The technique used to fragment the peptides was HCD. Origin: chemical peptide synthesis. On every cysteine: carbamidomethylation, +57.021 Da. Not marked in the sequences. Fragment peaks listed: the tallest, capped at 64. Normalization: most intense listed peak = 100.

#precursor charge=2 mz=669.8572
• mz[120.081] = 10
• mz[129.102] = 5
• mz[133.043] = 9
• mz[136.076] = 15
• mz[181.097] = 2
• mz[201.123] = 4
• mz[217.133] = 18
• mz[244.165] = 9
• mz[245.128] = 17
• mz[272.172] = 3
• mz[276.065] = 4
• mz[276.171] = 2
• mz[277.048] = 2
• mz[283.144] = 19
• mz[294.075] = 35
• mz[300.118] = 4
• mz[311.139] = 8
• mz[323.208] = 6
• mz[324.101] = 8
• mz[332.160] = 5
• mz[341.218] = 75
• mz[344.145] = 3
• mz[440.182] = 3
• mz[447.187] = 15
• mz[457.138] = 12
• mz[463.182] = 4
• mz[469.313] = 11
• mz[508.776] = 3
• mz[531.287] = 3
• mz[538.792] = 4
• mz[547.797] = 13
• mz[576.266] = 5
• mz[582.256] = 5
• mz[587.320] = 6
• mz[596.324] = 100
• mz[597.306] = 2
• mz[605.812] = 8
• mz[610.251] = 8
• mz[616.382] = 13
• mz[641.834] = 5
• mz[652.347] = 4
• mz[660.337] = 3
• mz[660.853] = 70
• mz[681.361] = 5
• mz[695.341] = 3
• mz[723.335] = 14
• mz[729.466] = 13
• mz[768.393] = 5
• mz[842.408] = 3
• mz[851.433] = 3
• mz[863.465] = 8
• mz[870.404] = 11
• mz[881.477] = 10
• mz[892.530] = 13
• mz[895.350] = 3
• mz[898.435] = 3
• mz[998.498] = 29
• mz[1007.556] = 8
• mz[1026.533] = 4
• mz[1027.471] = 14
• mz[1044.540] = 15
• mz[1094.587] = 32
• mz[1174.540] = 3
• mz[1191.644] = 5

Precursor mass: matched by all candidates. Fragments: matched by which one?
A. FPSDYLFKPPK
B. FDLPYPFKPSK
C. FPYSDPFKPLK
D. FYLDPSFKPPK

FPSDYLFKPPK (A).

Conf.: secure
Fragment assignments:
- imm. F, 120.081
- y1-18, 129.102
- imm. Y, 136.076
- a2, 217.133
- y2, 244.165
- b2, 245.128
- int(FK), 276.171
- int(PSD), 300.118
- y3-18, 323.208
- b3, 332.160
- y3, 341.218
- b4, 447.187
- int(PSDY), 463.182
- y4, 469.313
- y9-18(2+), 538.792
- y9(2+), 547.797
- int(PSDYL), 576.266
- a5, 582.256
- y10-18(2+), 587.320
- y10(2+), 596.324
- b5, 610.251
- y5, 616.382
- precursor-18(2+), 660.853
- a6, 695.341
- b6, 723.335
- y6, 729.466
- a7, 842.408
- b7, 870.404
- y7, 892.530
- b8, 998.498
- y8, 1007.556
- y9, 1094.587
- y10, 1191.644